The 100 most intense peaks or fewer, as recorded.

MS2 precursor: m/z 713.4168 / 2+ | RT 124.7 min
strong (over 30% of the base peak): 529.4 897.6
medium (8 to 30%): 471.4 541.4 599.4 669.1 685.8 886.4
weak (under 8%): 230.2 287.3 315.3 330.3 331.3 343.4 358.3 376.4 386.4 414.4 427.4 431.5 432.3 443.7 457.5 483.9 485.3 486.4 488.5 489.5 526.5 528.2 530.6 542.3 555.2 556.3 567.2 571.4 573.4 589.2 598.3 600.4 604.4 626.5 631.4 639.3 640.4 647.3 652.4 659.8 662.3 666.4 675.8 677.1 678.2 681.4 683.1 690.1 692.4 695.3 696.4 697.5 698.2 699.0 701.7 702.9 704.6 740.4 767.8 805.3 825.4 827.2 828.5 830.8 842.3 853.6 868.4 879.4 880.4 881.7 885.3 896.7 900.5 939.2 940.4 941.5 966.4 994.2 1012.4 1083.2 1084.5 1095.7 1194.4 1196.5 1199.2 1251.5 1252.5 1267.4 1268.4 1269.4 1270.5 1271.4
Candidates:
* (+229.16)-LADPNLLEVGR (0.99)
PTMs: a TMT 6/10/11-plex tag on the N-terminus
Theoretical neutral mass: 1424.8190 Da
Intensity explained: 44%
Bond coverage: 6 of 10
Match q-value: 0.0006
Source protein: Semaphorin-5A (SEMA5A, Q13591)
Organism: Homo sapiens
Observed mass: 1424.819 Da
Stretches of unproven order: P4-N5, L7-E8, V9-R11
Peak assignments: 287.3 -> y5^2, 315.3 -> a1, 331.3 -> y3, 343.4 -> b1, 414.4 -> b2, 529.4 -> b3, 704.6 -> precursor-H2O^2, 740.4 -> b5, 853.6 -> b6, 897.6 -> y8, 1095.7 -> b8

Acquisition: Sample: Homo sapiens. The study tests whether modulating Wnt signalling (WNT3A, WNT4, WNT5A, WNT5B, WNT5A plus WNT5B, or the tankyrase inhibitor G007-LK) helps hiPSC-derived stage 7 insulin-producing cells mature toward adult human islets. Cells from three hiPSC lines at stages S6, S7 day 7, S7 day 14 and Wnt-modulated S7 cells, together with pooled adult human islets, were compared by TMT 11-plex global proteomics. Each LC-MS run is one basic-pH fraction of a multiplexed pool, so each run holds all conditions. Sample conditions: run type: fraction series; material: hiPSC-derived pancreatic endocrine cells and adult pancreatic islets (mixed in TMT pool); extract: basic pH reversed-phase peptide fraction. Digestion protease: trypsin. The instrument in this experiment was Orbitrap Fusion; ions were fragmented by CID. Fragments were measured at unit resolution, so match them within 0.5 m/z.